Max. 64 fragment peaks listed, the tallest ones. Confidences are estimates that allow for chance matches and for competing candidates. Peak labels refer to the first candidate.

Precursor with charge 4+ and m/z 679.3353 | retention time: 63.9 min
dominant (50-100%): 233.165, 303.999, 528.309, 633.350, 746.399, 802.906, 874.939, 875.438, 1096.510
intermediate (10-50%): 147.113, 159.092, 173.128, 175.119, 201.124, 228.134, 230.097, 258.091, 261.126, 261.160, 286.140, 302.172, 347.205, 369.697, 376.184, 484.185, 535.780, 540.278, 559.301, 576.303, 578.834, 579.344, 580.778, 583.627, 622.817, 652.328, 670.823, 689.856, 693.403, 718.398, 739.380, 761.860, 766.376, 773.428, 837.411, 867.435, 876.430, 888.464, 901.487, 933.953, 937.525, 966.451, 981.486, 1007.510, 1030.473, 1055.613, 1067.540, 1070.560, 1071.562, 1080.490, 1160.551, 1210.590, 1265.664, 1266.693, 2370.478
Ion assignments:
y15^2+i: 875.438
y15^2: 874.939
y13^2: 746.399
y11^2: 633.350
y15^3: 583.627
b10: 966.451
b9: 837.411
b8: 766.376
b6: 540.278
y1: 175.119
y10-NH3^2: 576.303
internal-EPC[+57.0215]P: 484.185
Top hit: KPEAGGPEAEPC[+57.0215]PEPHVEALETLTR
Reliability: 0.90
Close rivals: n/a
Mods: carbamidomethylation on C12
Precursor mass error: +3.8 ppm
Intensity explained: 27%
Protein: WD repeat-containing protein 91 (WDR91, Q2HJE1)
Precursor neutral mass: 2713.312 Da

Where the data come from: Source organism: Bos taurus. The sample: material: hypothalamic arcuate nucleus. Proteolysis: trypsin. Data were collected with HCD fragmentation on Q Exactive HF.